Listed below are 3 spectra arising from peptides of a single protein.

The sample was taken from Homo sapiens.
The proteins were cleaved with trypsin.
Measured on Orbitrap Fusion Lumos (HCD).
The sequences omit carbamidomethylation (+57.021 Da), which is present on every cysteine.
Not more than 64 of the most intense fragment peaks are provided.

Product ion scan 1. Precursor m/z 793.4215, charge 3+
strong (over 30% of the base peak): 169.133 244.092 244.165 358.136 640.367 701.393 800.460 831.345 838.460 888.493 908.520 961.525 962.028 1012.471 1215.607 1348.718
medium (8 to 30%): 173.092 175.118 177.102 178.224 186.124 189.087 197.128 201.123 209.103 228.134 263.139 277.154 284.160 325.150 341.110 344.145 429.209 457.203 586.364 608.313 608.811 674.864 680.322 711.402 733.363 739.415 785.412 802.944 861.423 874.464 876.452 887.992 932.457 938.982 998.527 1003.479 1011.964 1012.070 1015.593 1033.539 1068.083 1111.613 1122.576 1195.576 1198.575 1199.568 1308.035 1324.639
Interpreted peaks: {"y1": 175.118, "y5": 586.364, "y6": 701.393, "y7": 800.460, "y9": 1015.593, "y12": 1348.718, "y12 2+": 674.864, "y14 2+": 802.944, "y15 2+": 838.460, "y16 2+": 887.992, "y17 2+": 961.525, "y19 2+": 1068.083, "b2": 244.092, "b3": 358.136, "b4": 457.203, "b17 2+": 932.457, "b3-NH3": 341.110, "b11-H2O 2+": 608.811, "a4": 429.209, "y16 2+ M+1": 888.493, "y17 2+ M+1": 962.028}
Best hit: DQNVFVAQKGFESKVDAILNR
Confidence: secure, 99%
Close rivals: none

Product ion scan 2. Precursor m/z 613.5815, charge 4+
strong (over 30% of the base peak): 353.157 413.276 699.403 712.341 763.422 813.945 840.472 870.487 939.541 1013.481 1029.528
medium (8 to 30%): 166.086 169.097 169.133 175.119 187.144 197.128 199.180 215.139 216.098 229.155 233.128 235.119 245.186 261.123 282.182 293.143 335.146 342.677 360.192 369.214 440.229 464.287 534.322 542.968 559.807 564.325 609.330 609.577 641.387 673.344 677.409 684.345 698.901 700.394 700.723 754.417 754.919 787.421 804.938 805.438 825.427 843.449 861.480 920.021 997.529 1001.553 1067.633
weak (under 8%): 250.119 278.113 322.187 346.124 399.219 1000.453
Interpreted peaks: {"y1": 175.119, "y2": 322.187, "y4": 564.325, "y5": 677.409, "y6": 840.472, "y7": 939.541, "y8": 1067.633, "y8 2+": 534.322, "y10 2+": 641.387, "y11 2+": 698.901, "y12 2+": 763.422, "y13 2+": 813.945, "y13 3+": 542.968, "y14 2+": 870.487, "y15 2+": 920.021, "y16 2+": 1001.553, "y17 3+": 700.394, "y18 4+": 559.807, "b2": 216.098, "b3": 353.157, "b6": 712.341, "b7": 825.427, "y12-H2O 2+": 754.417, "y13-H2O 2+": 804.938, "y13-NH3 2+": 805.438, "y14-H2O 2+": 861.480, "b3-H2O": 335.146, "a6": 684.345, "precursor-NH3 4+": 609.330, "int LT-CO": 187.144, "int LT-H2O": 197.128, "int LT": 215.139, "int PY-CO": 233.128, "int HP": 235.119, "int PY": 261.123, "int TED": 346.124, "int PYV": 360.192, "precursor-NH3 4+ M+1": 609.577, "y11 2+ M+1": 699.403, "y17 3+ M+1": 700.723, "y12-H2O 2+ M+1": 754.919}
Best hit: SQHPYVLTEDTLKVYLNKFR
Confidence: secure, 99%
Close rivals: none

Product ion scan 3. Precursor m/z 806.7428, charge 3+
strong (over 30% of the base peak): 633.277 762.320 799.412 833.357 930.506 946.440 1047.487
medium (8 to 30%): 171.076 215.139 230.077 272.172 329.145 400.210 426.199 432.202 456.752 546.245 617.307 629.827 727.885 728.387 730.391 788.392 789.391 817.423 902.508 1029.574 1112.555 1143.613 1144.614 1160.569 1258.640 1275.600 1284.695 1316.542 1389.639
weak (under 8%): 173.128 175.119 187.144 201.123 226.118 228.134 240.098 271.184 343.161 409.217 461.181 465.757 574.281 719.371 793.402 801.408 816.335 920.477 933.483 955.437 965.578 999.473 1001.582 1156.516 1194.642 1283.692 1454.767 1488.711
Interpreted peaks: {"y1": 175.119, "y2": 272.172, "y3": 432.202, "y4": 546.245, "y5": 633.277, "y6": 762.320, "y7": 833.357, "y8": 946.440, "y9": 1047.487, "y10": 1160.569, "y11": 1275.600, "y12": 1389.639, "y13": 1488.711, "y14 2+": 801.408, "b5": 617.307, "b6": 730.391, "b7": 817.423, "b7 2+": 409.217, "b8": 930.506, "b8 2+": 465.757, "b9": 1029.574, "b10": 1143.613, "b11": 1258.640, "b11 2+": 629.827, "y7-NH3": 816.335, "b7-H2O": 799.412, "b7-H2O 2+": 400.210, "b8-H2O 2+": 456.752, "b9-CH4SO": 965.578, "b11-CH4SO": 1194.642, "b13-H2O": 1454.767, "b13-H2O 2+": 727.885, "a8": 902.508, "a9": 1001.582, "int LS-CO": 173.128, "int LT-CO": 187.144, "int LS": 201.123, "int LT": 215.139, "int ND": 230.077, "int VND": 329.145, "int NDL": 343.161, "b13-H2O 2+ M+1": 728.387, "b10 M+1": 1144.614}
Best hit: M[Oxidation]RDVVLSIVNDLTIAESNCPR
Confidence: secure, 99%
Close rivals: none

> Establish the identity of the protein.
Collagen alpha-3(VI) chain (COL6A3, P12111).